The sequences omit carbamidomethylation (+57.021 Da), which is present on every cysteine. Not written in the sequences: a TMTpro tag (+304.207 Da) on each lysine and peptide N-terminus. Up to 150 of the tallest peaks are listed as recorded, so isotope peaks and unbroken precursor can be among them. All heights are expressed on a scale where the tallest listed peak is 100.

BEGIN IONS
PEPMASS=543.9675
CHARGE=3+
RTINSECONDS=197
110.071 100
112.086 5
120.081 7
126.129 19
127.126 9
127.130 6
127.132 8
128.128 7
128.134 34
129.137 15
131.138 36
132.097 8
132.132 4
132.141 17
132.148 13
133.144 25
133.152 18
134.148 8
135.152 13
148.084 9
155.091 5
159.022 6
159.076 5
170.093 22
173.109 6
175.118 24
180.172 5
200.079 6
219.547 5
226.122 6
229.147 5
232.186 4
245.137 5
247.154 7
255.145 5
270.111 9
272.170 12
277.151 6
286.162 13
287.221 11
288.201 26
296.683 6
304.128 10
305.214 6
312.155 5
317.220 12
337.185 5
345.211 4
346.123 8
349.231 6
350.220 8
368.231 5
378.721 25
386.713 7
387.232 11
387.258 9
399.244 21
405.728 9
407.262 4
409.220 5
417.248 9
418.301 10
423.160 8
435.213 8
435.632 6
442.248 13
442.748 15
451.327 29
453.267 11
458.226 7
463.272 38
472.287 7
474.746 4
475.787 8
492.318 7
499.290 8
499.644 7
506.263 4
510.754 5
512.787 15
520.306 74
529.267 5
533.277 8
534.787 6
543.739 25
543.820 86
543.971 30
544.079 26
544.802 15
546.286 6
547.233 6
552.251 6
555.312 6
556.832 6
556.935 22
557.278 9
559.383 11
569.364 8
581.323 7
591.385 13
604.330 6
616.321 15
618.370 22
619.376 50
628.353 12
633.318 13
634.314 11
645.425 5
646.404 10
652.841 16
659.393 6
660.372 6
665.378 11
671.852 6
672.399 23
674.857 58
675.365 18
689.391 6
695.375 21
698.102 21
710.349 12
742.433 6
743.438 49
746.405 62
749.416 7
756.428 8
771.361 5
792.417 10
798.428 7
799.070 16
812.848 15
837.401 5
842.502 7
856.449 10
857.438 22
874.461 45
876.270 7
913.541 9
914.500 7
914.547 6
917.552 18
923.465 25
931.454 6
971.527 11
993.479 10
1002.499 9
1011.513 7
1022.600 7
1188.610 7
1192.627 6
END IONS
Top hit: GSAVHQLSEELR, 99%
Elemental formula: C63[13C]7H117N19[15N]2O23 | Backbone bonds with an ion: 9 of 11 | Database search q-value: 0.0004 | Protein: Epiplakin (EPPK1, P58107) | Precursor neutral mass: 1628.881 Da
Peak identities: 110.071 imm. H | 520.306 b3+ | 746.405 y6+ | 619.376 b4+ | 874.461 y7+ | 131.138 tag reporter | 128.134 tag reporter | 288.201 y2+ | 378.721 b5++ | 133.144 tag reporter | 175.118 y1+ | 857.438 y7-NH3+ | 126.129 tag reporter | 133.152 tag reporter | 132.141 tag reporter | 442.748 b6++ | 129.137 tag reporter | 135.152 tag reporter | 633.318 y5+ | 132.148 tag reporter | 856.449 y7-H2O+ | 417.248 y3+ | 127.126 tag reporter | 346.123 internal SEE | 756.428 b5+ | 499.290 b7++ | 134.148 tag reporter | 127.132 tag reporter | 1011.513 y8+ | 458.226 internal QLSE | 492.318 a3+ | 128.128 tag reporter | 671.852 b10++ | 546.286 y4+ | 127.130 tag reporter | 305.214 intact tag | 112.086 imm. R-NH3 | 529.267 y4-NH3+ | 506.263 y8++

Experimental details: Sample: Homo sapiens. Recorded for this sample: run type: fraction series; material: spinal cord tissue; extract: high-pH reversed-phase peptide fraction; fraction: 57. Peptides were generated by digestion with trypsin. Instrument: Orbitrap Astral (fragmentation by HCD).